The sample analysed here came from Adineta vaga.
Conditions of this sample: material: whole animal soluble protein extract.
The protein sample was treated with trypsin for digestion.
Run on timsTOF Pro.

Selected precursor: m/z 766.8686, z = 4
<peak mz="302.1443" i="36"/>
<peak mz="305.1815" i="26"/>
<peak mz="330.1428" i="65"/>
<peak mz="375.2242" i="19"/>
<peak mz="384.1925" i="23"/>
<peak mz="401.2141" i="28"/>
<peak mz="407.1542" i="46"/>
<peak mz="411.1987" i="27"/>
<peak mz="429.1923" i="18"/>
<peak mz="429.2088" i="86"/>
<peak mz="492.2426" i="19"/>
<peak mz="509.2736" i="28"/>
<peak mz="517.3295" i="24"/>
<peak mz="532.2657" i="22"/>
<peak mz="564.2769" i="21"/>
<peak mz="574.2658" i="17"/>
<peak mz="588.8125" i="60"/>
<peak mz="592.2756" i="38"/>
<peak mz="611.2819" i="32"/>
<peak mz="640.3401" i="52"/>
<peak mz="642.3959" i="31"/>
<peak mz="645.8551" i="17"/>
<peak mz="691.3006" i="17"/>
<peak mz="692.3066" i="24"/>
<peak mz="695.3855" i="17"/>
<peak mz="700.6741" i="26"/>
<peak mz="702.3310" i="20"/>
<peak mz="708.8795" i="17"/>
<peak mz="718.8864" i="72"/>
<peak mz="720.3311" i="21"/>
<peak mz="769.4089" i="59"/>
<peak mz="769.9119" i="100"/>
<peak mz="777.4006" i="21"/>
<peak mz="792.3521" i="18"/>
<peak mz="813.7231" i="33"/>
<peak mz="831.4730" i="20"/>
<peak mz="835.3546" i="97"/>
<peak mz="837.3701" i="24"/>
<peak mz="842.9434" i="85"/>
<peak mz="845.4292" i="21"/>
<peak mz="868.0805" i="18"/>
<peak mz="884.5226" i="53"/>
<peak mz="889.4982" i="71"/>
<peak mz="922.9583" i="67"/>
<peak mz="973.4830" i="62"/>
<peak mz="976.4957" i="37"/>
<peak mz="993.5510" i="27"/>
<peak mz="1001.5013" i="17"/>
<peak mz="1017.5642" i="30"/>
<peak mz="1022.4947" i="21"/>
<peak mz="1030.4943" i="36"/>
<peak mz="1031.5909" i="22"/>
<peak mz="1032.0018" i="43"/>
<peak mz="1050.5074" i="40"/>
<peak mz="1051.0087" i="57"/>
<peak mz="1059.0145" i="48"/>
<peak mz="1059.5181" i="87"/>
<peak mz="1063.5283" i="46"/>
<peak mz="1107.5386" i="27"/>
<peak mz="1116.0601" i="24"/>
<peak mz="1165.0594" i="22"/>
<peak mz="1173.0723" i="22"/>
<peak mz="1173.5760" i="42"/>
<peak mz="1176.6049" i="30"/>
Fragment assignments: a5 = 302.1443, b5 = 330.1428, y3 = 375.2242, a6 = 401.2141, int(YQD) = 407.1542, b6-H2O = 411.1987, b6 = 429.2088, int(FTFL) = 509.2736, y9^2+ = 532.2657, a7 = 564.2769, b7-H2O = 574.2658, b7 = 592.2756, y5 = 640.3401, b8 = 720.3311, y6 = 777.4006, b9 = 835.3546, y15^2+ = 922.9583, y16^2+ = 973.4830, y8 = 976.4957, y18-NH3^2+ = 1050.5074, y18-NH3^2+ iso1 = 1051.0087, y18^2+ = 1059.0145, y18^2+ iso1 = 1059.5181, y9 = 1063.5283, y20^2+ = 1173.0723, y20^2+ iso1 = 1173.5760
Sequence: SGGGAVYQDLGNTC(pam)FTFLVSQAHHQLDK [more likely than not, 65%]